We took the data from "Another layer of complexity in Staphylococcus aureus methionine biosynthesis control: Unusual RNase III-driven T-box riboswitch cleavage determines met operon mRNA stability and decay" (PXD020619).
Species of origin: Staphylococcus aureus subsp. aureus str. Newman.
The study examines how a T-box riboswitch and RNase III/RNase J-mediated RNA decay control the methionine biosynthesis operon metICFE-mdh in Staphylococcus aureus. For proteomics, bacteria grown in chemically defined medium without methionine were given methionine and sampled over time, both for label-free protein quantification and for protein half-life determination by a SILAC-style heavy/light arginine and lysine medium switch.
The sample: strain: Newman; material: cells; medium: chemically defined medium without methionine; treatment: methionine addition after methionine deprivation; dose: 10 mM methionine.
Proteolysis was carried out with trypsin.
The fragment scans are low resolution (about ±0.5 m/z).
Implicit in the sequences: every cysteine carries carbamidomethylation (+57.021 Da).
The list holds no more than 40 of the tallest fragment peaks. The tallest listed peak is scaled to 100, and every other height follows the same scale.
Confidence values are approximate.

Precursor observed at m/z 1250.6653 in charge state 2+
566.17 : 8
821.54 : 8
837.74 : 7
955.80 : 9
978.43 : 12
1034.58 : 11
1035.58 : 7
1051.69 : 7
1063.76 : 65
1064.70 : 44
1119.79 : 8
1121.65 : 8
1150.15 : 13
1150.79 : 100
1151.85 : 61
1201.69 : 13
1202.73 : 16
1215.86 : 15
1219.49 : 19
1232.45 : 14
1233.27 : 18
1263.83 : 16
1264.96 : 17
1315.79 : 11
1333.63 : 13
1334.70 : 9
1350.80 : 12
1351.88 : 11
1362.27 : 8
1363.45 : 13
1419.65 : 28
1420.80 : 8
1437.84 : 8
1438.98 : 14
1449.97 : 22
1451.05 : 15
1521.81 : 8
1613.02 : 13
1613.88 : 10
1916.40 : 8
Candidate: VLMLENSTYSVISPEGAAALLWK(+8.01)
Posterior probability: 90%
Runners-up: n/a
Modified residues: a heavy SILAC label on K23; Formula: C108[13C]6H182N24[15N]2O34S; Calculated mass: 2499.3174 Da; Source protein: Acetyl-coenzyme A carboxylase carboxyl transferase subunit alpha (accA, A6QHN4); Taxon: Staphylococcus aureus; Observed mass: 2499.316 Da
Assignments: y8 (837.74), b9-NH3 (1034.58), b9-NH3 isotope (1035.58), b9 (1051.69), y10 (1063.76), y10 isotope (1064.70), b10-NH3 (1121.65), y11 (1150.79), y11 isotope (1151.85), y12 (1263.83), b12 (1350.80), b12 isotope (1351.88), b13 (1437.84), y14 (1449.97), y14 isotope (1451.05), y15 (1613.02), y15 isotope (1613.88)